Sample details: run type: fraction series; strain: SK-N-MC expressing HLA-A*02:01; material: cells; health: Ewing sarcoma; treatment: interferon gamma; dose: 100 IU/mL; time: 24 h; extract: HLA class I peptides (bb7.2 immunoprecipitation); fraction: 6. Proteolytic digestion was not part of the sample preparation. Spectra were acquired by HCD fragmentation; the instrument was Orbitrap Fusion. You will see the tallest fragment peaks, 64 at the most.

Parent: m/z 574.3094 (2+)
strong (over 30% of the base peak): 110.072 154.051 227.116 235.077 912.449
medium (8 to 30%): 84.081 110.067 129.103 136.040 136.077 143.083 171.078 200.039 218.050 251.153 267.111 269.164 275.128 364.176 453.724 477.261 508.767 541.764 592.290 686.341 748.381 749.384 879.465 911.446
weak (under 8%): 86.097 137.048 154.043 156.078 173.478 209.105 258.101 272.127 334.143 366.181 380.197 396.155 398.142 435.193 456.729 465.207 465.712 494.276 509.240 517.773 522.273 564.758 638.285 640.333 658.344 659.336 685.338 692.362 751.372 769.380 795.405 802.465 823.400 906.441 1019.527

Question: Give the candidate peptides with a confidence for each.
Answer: KLHEEIEHL (almost certain)

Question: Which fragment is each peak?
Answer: 84.081 (immonium K-NH3), 86.097 (immonium L/I), 110.072 (immonium H), 251.153 (y2-H2O), 269.164 (y2), 380.197 (y3-H2O), 396.155 (int HEE), 453.724 (y7^2+), 508.767 (b8^2+), 509.240 (int LHEE), 640.333 (y5), 751.372 (y6-H2O), 769.380 (y6), 879.465 (b7), 906.441 (y7), 1019.527 (y8)